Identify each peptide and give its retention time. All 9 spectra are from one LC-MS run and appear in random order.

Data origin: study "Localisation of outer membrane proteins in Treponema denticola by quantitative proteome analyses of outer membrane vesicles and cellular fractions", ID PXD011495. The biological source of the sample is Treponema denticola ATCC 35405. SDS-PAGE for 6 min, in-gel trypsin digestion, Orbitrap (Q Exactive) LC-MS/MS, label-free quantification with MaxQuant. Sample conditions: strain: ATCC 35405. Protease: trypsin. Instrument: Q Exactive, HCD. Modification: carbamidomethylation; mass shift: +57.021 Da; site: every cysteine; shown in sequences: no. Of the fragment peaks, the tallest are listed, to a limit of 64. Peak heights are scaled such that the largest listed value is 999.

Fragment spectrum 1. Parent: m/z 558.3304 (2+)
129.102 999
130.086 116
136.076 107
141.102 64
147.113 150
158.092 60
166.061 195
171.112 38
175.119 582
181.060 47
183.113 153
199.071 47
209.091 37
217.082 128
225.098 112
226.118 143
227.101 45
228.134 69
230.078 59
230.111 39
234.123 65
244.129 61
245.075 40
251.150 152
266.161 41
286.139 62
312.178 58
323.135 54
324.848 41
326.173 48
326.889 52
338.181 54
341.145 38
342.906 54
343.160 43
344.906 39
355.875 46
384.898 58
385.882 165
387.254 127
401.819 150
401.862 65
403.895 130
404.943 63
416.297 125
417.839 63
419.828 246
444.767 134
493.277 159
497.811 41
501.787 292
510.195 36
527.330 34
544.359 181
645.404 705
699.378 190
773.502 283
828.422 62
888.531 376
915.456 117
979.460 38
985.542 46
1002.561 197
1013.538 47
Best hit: INDKTQLKR
Certainty: high
Other possibilities: none close
What each peak is:
| m/z | ion |
|---|---|
| 158.092 | y1-NH3 |
| 175.119 | y1 |
| 228.134 | b2 |
| 230.078 | int. ND |
| 230.111 | int. TQ |
| 244.129 | int. DK |
| 343.160 | b3 |
| 387.254 | y6^2 |
| 416.297 | y3 |
| 444.767 | y7^2 |
| 493.277 | y8-NH3^2 |
| 501.787 | y8^2 |
| 527.330 | y4-NH3 |
| 544.359 | y4 |
| 645.404 | y5 |
| 773.502 | y6 |
| 888.531 | y7 |
| 985.542 | y8-NH3 |
| 1002.561 | y8 |
tR = 20.6 min

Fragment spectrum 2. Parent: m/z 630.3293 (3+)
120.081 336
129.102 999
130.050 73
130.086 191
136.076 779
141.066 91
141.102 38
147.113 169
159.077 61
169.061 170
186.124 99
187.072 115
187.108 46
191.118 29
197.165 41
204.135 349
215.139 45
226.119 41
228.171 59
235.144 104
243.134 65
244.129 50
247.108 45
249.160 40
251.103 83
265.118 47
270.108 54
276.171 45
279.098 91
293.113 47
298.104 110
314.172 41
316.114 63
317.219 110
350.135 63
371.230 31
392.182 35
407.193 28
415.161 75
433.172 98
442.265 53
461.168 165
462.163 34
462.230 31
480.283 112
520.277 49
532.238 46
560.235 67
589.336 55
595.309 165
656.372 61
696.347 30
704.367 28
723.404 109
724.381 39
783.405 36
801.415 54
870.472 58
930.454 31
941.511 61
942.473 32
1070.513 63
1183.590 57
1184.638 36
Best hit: EGEYVKLEAFKDYLGK
Certainty: high
Other possibilities: none close
What each peak is:
| m/z | ion |
|---|---|
| 120.081 | imm F |
| 129.102 | y1-H2O |
| 130.086 | y1-NH3 |
| 136.076 | imm Y |
| 147.113 | y1 |
| 159.077 | a2 |
| 169.061 | b2-H2O |
| 186.124 | y2-H2O |
| 187.072 | b2 |
| 187.108 | y2-NH3 |
| 204.135 | y2 |
| 215.139 | int. LE-CO |
| 228.171 | int. VK |
| 243.134 | int. LE |
| 244.129 | int. KD |
| 251.103 | int. DY-CO |
| 265.118 | int. EY-CO |
| 276.171 | int. FK |
| 279.098 | int. DY |
| 293.113 | int. EY |
| 298.104 | b3-H2O |
| 314.172 | int. LEA |
| 316.114 | b3 |
| 317.219 | y3 |
| 350.135 | int. GEY |
| 371.230 | int. KLE |
| 392.182 | int. EYV |
| 407.193 | int. KDY |
| 442.265 | int. KLEA |
| 461.168 | b4-H2O |
| 480.283 | y4 |
| 520.277 | int. EYVK |
| 560.235 | b5-H2O |
| 595.309 | y5 |
| 656.372 | y11^2 |
| 696.347 | b12-H2O^2 |
| 723.404 | y6 |
| 801.415 | b7-H2O |
| 870.472 | y7 |
| 930.454 | b8-H2O |
| 941.511 | y8 |
tR = 69.0 min

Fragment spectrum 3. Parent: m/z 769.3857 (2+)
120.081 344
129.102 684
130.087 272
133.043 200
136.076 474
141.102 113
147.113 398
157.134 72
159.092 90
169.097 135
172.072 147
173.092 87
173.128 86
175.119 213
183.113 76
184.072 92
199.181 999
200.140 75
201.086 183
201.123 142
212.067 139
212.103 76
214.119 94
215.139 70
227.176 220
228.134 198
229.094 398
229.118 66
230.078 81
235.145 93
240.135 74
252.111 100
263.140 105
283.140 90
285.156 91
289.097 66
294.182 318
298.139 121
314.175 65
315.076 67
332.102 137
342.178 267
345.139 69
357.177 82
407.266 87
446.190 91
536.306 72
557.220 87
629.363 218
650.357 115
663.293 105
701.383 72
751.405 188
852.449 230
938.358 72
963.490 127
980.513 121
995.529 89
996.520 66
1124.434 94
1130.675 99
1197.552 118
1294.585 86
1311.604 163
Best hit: IINGCQTTNELFK
Certainty: high
Other possibilities: none close
What each peak is:
| m/z | ion |
|---|---|
| 120.081 | imm F |
| 129.102 | y1-H2O |
| 130.087 | y1-NH3 |
| 133.043 | imm C(cam) |
| 147.113 | y1 |
| 199.181 | a2 |
| 227.176 | b2 |
| 285.156 | int. ING |
| 294.182 | y2 |
| 332.102 | int. NGC |
| 345.139 | int. TNE |
| 357.177 | int. NEL |
| 407.266 | y3 |
| 446.190 | int. TTNE |
| 536.306 | y4 |
| 650.357 | y5 |
| 751.405 | y6 |
| 852.449 | y7 |
| 963.490 | y8-NH3 |
| 980.513 | y8 |
| 1197.552 | y10 |
| 1294.585 | y11-NH3 |
| 1311.604 | y11 |
tR = 55.9 min

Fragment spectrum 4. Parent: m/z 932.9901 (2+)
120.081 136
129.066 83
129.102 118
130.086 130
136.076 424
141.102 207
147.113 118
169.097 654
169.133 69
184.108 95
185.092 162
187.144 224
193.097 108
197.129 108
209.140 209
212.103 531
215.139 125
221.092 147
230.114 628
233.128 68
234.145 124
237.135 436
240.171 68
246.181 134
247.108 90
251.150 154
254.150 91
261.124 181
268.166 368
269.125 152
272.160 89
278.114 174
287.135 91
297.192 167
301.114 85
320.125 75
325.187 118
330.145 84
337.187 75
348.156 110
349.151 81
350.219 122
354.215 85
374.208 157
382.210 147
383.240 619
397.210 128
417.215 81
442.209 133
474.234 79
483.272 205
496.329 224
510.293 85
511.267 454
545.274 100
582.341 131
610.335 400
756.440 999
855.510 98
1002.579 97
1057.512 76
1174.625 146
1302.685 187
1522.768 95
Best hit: GATLGYGAGDFVPYLHVK
Certainty: fairly high
Other possibilities: none close
What each peak is:
| m/z | ion |
|---|---|
| 120.081 | imm F |
| 129.066 | b2 |
| 129.102 | y1-H2O |
| 130.086 | y1-NH3 |
| 136.076 | imm Y |
| 147.113 | y1 |
| 169.133 | int. VP-CO |
| 187.144 | int. TL-CO |
| 193.097 | int. GY-CO |
| 197.129 | int. VP |
| 209.140 | int. HV-CO |
| 212.103 | b3-H2O |
| 215.139 | int. TL |
| 221.092 | int. GY |
| 230.114 | b3 |
| 233.128 | int. PY-CO |
| 237.135 | int. HV |
| 246.181 | y2 |
| 251.150 | int. LH |
| 254.150 | int. TLG-H2O |
| 261.124 | int. PY |
| 272.160 | int. TLG |
| 278.114 | int. GYG |
| 301.114 | int. GAGD |
| 320.125 | int. GDF |
| 325.187 | b4-H2O |
| 349.151 | int. GYGA |
| 350.219 | int. LHV |
| 374.208 | int. PYL |
| 382.210 | b5-H2O |
| 383.240 | y3 |
| 496.329 | y4 |
| 511.267 | int. PYLH |
| 545.274 | b6-H2O |
| 610.335 | int. PYLHV |
| 756.440 | y6 |
| 855.510 | y7 |
| 1002.579 | y8 |
| 1174.625 | y10 |
| 1302.685 | y12 |
| 1522.768 | y14 |
tR = 75.3 min

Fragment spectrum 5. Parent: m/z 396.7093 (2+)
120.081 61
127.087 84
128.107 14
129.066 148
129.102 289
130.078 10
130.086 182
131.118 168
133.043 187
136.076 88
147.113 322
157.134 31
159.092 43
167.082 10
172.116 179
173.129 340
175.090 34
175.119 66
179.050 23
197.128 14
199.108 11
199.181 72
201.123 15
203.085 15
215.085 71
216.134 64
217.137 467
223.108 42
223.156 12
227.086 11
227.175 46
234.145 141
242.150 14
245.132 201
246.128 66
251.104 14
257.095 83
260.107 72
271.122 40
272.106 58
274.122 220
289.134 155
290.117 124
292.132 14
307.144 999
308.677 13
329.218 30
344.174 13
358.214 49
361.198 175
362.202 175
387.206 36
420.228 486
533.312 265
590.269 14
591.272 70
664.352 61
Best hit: GAMILCK
Certainty: high
Other possibilities: none close
What each peak is:
| m/z | ion |
|---|---|
| 129.066 | b2 |
| 129.102 | y1-H2O |
| 130.086 | y1-NH3 |
| 133.043 | imm C(cam) |
| 147.113 | y1 |
| 260.107 | b3 |
| 289.134 | y2-H2O |
| 290.117 | y2-NH3 |
| 307.144 | y2 |
| 358.214 | int. MIL |
| 387.206 | int. ILC |
| 420.228 | y3 |
| 533.312 | y4 |
| 664.352 | y5 |
tR = 37.3 min

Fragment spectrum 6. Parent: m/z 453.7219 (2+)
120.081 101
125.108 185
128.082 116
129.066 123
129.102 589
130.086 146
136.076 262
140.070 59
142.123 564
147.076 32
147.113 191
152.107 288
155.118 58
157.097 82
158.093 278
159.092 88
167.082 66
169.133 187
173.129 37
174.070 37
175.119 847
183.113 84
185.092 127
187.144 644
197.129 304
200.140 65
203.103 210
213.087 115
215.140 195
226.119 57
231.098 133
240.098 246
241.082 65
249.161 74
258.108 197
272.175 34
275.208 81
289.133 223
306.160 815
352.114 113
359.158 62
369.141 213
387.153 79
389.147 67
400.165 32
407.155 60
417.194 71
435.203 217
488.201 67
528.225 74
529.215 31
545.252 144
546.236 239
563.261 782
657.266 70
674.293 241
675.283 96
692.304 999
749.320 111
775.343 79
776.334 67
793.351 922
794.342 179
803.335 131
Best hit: LTEQEMR
Certainty: high
Other possibilities: none close
What each peak is:
| m/z | ion |
|---|---|
| 158.093 | y1-NH3 |
| 175.119 | y1 |
| 187.144 | a2 |
| 197.129 | b2-H2O |
| 203.103 | int. TE-CO |
| 213.087 | int. TE-H2O |
| 215.140 | b2 |
| 231.098 | int. TE |
| 240.098 | int. EQ-H2O |
| 258.108 | int. EQ |
| 289.133 | y2-NH3 |
| 306.160 | y2 |
| 359.158 | int. TEQ |
| 369.141 | int. EQE-H2O |
| 387.153 | int. EQE |
| 389.147 | int. QEM |
| 417.194 | y3-H2O |
| 435.203 | y3 |
| 488.201 | int. TEQE |
| 545.252 | y4-H2O |
| 546.236 | y4-NH3 |
| 563.261 | y4 |
| 674.293 | y5-H2O |
| 675.283 | y5-NH3 |
| 692.304 | y5 |
| 775.343 | y6-H2O |
| 793.351 | y6 |
tR = 25.2 min

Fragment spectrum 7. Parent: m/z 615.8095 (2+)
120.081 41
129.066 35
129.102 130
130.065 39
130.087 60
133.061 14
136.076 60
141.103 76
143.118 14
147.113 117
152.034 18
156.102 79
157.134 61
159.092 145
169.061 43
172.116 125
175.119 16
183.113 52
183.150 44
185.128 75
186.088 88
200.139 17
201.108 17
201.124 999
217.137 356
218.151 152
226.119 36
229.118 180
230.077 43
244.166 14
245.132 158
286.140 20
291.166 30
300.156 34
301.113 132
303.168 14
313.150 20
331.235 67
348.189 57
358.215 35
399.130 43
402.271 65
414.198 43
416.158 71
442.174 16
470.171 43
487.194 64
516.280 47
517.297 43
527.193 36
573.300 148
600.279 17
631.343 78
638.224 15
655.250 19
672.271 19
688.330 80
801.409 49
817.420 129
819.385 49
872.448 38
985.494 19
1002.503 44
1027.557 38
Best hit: DIGQWNDAIAK
Certainty: high
Other possibilities: none close
What each peak is:
| m/z | ion |
|---|---|
| 129.102 | y1-H2O |
| 130.087 | y1-NH3 |
| 147.113 | y1 |
| 157.134 | int. AI-CO |
| 159.092 | imm W |
| 185.128 | int. AI |
| 186.088 | int. GQ |
| 200.139 | y2-H2O |
| 201.124 | a2 |
| 218.151 | y2 |
| 229.118 | b2 |
| 230.077 | int. ND |
| 286.140 | b3 |
| 300.156 | int. DAI |
| 301.113 | int. NDA |
| 331.235 | y3 |
| 402.271 | y4 |
| 414.198 | b4 |
| 416.158 | int. WND |
| 487.194 | int. WNDA |
| 517.297 | y5 |
| 600.279 | b5 |
| 631.343 | y6 |
| 817.420 | y7 |
| 1002.503 | y9 |
tR = 59.1 min

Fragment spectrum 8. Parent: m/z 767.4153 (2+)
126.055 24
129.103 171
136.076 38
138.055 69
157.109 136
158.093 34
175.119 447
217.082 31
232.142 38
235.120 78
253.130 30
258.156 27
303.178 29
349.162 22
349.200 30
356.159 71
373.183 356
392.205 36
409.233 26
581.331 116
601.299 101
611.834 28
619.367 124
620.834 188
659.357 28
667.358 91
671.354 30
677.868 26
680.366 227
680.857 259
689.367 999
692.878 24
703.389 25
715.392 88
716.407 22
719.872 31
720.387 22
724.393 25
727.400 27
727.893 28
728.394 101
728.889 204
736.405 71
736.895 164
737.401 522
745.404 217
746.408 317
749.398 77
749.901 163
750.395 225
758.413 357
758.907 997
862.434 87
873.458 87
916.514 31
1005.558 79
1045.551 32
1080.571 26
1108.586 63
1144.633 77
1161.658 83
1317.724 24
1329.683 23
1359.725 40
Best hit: RTDVETGRPLPHR
Certainty: high
Other possibilities: none close
What each peak is:
| m/z | ion |
|---|---|
| 157.109 | y1-H2O |
| 158.093 | y1-NH3 |
| 175.119 | y1 |
| 217.082 | int. TD |
| 235.120 | int. PH |
| 258.156 | b2 |
| 356.159 | b3-NH3 |
| 373.183 | b3 |
| 392.205 | y3-NH3 |
| 409.233 | y3 |
| 581.331 | y10^2 |
| 601.299 | b5 |
| 611.834 | b11^2 |
| 619.367 | y5 |
| 671.354 | b12-H2O^2 |
| 680.366 | b12^2 |
| 680.857 | y12-NH3^2 |
| 689.367 | y12^2 |
| 758.413 | precursor-H2O^2 |
| 758.907 | precursor-NH3^2 |
| 916.514 | y8-NH3 |
| 1045.551 | y9-NH3 |
| 1108.586 | b10-NH3 |
| 1144.633 | y10-NH3 |
| 1161.658 | y10 |
| 1359.725 | b12 |
tR = 24.9 min

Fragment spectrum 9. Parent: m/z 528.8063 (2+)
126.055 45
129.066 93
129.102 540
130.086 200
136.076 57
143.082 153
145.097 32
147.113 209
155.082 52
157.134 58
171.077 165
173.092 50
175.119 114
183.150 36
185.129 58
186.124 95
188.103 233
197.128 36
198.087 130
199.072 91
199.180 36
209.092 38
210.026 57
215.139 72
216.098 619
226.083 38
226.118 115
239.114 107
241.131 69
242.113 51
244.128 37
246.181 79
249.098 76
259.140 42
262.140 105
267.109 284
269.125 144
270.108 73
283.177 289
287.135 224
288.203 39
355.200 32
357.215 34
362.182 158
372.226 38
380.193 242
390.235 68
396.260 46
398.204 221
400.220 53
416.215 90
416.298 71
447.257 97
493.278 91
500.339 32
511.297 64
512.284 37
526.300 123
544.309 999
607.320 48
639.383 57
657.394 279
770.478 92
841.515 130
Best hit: NTAILPGKDK
Certainty: high
Other possibilities: none close
What each peak is:
| m/z | ion |
|---|---|
| 129.102 | y1-H2O |
| 130.086 | y1-NH3 |
| 145.097 | int. TA-CO |
| 147.113 | y1 |
| 155.082 | int. PG |
| 157.134 | int. AI-CO |
| 173.092 | int. TA |
| 185.129 | int. AI |
| 186.124 | int. GK |
| 188.103 | a2 |
| 198.087 | b2-H2O |
| 199.072 | b2-NH3 |
| 216.098 | b2 |
| 244.128 | y2-H2O |
| 259.140 | a3 |
| 262.140 | y2 |
| 269.125 | b3-H2O |
| 270.108 | b3-NH3 |
| 283.177 | int. PGK |
| 287.135 | b3 |
| 372.226 | y3-H2O |
| 390.235 | y3 |
| 396.260 | int. LPGK |
| 398.204 | int. PGKD |
| 400.220 | b4 |
| 447.257 | y4 |
| 526.300 | y5-H2O |
| 544.309 | y5 |
| 639.383 | y6-H2O |
| 657.394 | y6 |
| 770.478 | y7 |
| 841.515 | y8 |
tR = 27.7 min